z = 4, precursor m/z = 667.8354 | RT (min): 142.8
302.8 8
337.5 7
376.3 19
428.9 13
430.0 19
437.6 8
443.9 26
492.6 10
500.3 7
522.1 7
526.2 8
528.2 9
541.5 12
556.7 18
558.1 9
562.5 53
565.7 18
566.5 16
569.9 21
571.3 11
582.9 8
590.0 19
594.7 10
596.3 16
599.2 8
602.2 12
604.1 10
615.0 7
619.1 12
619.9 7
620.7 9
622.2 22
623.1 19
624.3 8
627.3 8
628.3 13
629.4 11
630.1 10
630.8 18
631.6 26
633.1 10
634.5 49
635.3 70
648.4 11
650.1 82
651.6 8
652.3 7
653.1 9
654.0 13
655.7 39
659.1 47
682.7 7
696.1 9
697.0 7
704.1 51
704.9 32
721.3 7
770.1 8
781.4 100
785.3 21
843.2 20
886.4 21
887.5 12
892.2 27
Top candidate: [+229.1629]-AVASLNTPFM[+15.9949]PPDPDVS[+79.9663]PMK[+229.1629] 0.55; else [+229.1629]-AVASLNTPFMPPDPDVS[+79.9663]PM[+15.9949]K[+229.1629] 0.45
The site of the modification is ambiguous.
Protein: Bifunctional epoxide hydrolase 2 (Ephx2, P34914)
Residues: 352-371
Taxon: Mus musculus
Peak assignments for the leading candidate: y1 +K[+229.1629] = 376.3 | y3 +PM = 604.1 | y3 2+ = 302.8 | y13 2+ = 892.2 | b4 = 558.1 | b6 +LN = 785.3 | b7 +T = 886.4 | y12 2+ or y13-H3PO4 2+ = 843.2

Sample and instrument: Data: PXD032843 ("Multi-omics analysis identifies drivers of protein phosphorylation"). Source species: Mus musculus. Recorded for this sample: strain: Collaborative Cross strains (mixed in multiplex); material: liver; treatment: fasted 6 hours; extract: Fe-NTA phosphopeptide enrichment; multiplexed samples: male and female mice of 58 Collaborative Cross strains plus pooled reference. The digest was prepared with trypsin. How were the ions fragmented? By CID. Fragments were measured at unit resolution, so match them within 0.5 m/z.